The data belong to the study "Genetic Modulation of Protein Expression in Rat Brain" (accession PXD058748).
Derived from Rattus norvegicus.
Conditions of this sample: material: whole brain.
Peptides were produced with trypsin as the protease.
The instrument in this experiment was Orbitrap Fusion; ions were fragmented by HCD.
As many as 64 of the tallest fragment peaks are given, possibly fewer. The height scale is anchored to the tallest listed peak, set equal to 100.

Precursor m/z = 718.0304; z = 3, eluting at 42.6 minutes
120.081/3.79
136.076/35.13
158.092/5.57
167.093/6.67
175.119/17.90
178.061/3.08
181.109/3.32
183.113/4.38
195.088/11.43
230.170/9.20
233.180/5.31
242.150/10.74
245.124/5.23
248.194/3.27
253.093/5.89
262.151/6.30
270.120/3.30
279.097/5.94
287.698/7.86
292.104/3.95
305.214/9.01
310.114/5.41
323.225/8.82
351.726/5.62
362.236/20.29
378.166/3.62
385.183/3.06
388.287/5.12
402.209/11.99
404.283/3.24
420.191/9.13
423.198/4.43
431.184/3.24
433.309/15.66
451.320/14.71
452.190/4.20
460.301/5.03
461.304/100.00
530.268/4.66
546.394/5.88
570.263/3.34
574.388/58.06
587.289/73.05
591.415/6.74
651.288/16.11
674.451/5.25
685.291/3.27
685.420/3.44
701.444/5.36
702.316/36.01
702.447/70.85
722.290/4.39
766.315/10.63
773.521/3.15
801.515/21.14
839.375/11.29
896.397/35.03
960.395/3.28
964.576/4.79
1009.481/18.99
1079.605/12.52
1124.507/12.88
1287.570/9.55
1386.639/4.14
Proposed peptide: (+304.21)-GVIQVYDLGHDGQGM(+15.99)SR (very strong, 99%)
Precursor error: -0.5 ppm
Matched intensity: 86%
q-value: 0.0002
Measured neutral mass: 2151.069 Da
Order taken from the database: G12-M15
Annotated peaks: 175.119 [y1] | 262.151 [y2] | 651.288 [y6] | 766.315 [y7] | 452.190 [y8++] | 960.395 [y9] | 362.236 [b1] | 461.304 [b2] | 574.388 [b3] | 702.447 [b4] | 801.515 [b5] | 964.576 [b6] | 1079.605 [b7] | 158.092 [y1-NH3] | 245.124 [y2-NH3] | 402.209 [y4-CH4SO] | 530.268 [y5-CH4SO] | 587.289 [y6-CH4SO] | 702.316 [y7-CH4SO] | 839.375 [y8-CH4SO] | 420.191 [y8-CH4SO++] | 896.397 [y9-CH4SO] | 1009.481 [y10-CH4SO] | 1124.507 [y11-CH4SO] | 1287.570 [y12-CH4SO] | 1386.639 [y13-CH4SO] | 685.420 [b4-NH3] | 433.309 [a2] | 546.394 [a3] | 674.451 [a4] | 773.521 [a5] | 167.093 [GH-CO internal] | 195.088 [GH internal] | 242.150 [IQ internal] | 253.093 [HD internal] | 279.097 [YD internal] | 310.114 [GHD internal] | 378.166 [VYD internal] | 423.198 [DLGH internal] | 136.076 [immonium Y] | 305.214 [intact tag]